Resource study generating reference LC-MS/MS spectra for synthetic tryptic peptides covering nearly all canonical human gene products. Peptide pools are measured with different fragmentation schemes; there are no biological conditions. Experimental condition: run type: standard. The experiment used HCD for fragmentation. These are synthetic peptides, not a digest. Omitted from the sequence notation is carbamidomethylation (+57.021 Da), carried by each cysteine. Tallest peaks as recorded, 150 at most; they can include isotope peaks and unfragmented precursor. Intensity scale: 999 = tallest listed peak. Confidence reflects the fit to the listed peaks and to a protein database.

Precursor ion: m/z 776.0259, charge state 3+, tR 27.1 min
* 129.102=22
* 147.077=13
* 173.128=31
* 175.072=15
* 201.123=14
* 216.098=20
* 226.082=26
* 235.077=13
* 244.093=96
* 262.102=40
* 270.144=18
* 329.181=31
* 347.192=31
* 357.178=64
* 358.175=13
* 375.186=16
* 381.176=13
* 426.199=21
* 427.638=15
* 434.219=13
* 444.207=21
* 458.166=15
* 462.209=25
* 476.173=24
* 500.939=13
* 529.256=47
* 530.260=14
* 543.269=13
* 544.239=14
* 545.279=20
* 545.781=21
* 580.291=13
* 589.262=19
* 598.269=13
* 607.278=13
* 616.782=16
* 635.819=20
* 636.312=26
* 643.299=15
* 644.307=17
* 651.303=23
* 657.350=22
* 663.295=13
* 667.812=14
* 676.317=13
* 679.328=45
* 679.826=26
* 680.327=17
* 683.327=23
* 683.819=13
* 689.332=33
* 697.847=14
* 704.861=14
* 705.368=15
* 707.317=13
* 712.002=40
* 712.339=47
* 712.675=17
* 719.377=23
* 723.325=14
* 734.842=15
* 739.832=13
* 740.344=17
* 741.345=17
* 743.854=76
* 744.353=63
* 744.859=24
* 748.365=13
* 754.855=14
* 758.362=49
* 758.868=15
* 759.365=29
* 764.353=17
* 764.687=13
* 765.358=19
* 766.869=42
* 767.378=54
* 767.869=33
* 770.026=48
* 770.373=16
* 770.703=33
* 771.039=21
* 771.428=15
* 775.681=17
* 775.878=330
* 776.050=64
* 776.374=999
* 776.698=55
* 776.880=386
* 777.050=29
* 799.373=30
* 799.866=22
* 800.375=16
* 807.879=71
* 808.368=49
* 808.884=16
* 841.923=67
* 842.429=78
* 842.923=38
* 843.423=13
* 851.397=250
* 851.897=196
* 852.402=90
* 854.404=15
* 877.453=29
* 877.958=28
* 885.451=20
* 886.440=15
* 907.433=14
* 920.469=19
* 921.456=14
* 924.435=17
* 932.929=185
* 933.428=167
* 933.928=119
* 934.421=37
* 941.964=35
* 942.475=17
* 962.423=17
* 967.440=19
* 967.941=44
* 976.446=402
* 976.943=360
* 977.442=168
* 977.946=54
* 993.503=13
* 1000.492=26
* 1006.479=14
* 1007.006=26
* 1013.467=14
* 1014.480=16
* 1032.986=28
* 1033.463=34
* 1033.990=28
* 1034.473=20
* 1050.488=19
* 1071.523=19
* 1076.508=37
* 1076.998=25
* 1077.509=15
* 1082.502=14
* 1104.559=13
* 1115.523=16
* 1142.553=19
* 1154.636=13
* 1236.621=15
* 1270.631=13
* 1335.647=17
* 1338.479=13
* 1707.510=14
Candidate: SSSISYSQESGAAADDIKPCPR 0.99
Modifications: only the fixed ones
Molecular formula: C95H152N28O38S
Calculated monoisotopic mass: 2325.0543 Da
Precursor mass error: +0.7 ppm
Explained intensity: 44%
Cleavages seen: 15 of 21
Residues whose order the peaks leave open: G11-A12, D16-I17, P19-R22
Assignments:
ion	m/z
a2+	147.077
SI-CO internal	173.128
b2+	175.072
SI internal	201.123
SQ internal	216.098
b3-H2O+	244.093
b3+	262.102
y5++	329.181
a4+	347.192
b4-H2O+	357.178
b4+	375.186
b5-H2O+	444.207
y4+	529.256
y4+ isotope	530.260
b6-H2O+	607.278
y12++	635.819
y5+	657.350
y13++	679.328
y13++ isotope	679.826
y13++ 2nd isotope	680.327
y14-H2O++	734.842
y14++	743.854
y14++ isotope	744.353
y14++ 2nd isotope	744.859
parent-H2O+++	770.026
y15-NH3++	799.373
y15++	807.879
y16++	851.397
y16++ isotope	851.897
y16++ 2nd isotope	852.402
y7+	885.451
y17++	932.929
y17++ isotope	933.428
y17++ 2nd isotope	933.928
y18-H2O++	967.440
y18-NH3++	967.941
y18++	976.446
y18++ isotope	976.943
y18++ 2nd isotope	977.442
y18++ 3rd isotope	977.946
y8+	1000.492
y19++	1032.986
y9+	1071.523
y20++	1076.508
y10+	1142.553
y12+	1270.631